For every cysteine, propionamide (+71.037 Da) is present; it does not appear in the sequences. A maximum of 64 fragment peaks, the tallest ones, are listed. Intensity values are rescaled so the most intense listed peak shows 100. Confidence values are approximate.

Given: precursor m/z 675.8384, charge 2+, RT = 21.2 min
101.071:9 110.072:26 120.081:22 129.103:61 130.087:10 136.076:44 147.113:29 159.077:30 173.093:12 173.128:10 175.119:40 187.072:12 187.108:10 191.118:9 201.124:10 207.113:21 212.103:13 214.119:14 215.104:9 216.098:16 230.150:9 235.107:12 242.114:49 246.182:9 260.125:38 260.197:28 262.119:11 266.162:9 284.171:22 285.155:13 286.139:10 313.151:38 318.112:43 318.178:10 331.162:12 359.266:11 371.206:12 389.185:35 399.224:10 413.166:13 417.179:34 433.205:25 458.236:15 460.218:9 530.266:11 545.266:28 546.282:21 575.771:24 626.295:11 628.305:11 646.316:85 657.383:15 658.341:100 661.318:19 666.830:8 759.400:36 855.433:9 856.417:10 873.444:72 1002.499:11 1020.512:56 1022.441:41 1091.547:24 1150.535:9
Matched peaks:
147.113  y1 +K
284.171  y2 +H
371.206  y3 +S
458.236  y4 +S
545.266  y5 +S
646.316  y6 +T
759.400  y7 +I
873.444  y8 +N
1020.512  y9 +F
1091.547  y10 +A
546.282  y10++
159.077  b2 +TG
260.125  b3 +T
331.162  b4 +A
129.103  y1-H2O
130.087  y1-NH3
266.162  y2-H2O
628.305  y6-H2O
855.433  y8-H2O
856.417  y8-NH3
1002.499  y9-H2O
242.114  b3-H2O
313.151  b4-H2O
460.218  b5-H2O
666.830  precursor-H2O++
173.093  int. TA
262.119  int. FN
110.072  immonium H
120.081  immonium F
Proposed sequence: TGTAFNITSSSHK, firm, 99%
Mods: none | Mass error: +3.5 ppm | Backbone bonds with an ion: 11 of 12 | Residues whose order the peaks leave open: T1-G2

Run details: Cleaved with trypsin. The measurements were made on Q Exactive.